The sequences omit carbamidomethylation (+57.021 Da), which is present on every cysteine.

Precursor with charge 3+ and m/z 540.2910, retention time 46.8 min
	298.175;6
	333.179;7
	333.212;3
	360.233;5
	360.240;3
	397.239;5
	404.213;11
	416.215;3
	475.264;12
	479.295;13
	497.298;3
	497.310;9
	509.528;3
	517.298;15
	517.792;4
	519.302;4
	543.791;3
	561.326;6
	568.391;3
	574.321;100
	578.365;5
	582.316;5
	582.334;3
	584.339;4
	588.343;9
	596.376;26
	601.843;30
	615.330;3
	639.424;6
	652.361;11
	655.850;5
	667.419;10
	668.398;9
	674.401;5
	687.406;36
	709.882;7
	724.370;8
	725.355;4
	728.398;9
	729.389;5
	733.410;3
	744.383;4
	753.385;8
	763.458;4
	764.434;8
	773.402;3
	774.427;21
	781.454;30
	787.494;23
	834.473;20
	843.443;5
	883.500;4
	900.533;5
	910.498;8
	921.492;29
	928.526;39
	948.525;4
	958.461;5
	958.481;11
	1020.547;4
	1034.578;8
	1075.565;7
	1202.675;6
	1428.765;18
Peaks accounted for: 360.233 is y3 +KGR, 475.264 is y4 +D, 588.343 is y5 +L, 774.427 is y6 +W, 921.492 is y7 +F, 1034.578 is y8 +I, 517.792 is y8++, 1202.675 is y10 +PA, 601.843 is y10++, 652.361 is y11++ +T, 709.882 is y12++ +D, 753.385 is y13++ +S, 744.383 is y13-H2O++, 615.330 is int(PAIFW)
Call: LSDTPAIFWLDKGR, near certain
Elemental formula: C75H115N19O21; Mass error: -0.2 ppm; Matched intensity: 23%; Backbone bonds with an ion: 10 of 13; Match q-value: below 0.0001
Probable second peptide in the scan: KAPVTVANFIGLAEGK/3 at m/z 538.98, with 333.179 is y3, 404.213 is y4, 497.310 is b5, 517.298 is y5, 574.321 is y6, 596.376 is b6, 687.406 is y7, 781.454 is b8, 834.473 is y8, 928.526 is b9

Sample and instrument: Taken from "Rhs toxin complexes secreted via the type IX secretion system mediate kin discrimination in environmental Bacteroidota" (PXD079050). The sample was taken from Chryseobacterium nematophagum. Digestion protease: trypsin. Spectra from timsTOF HT.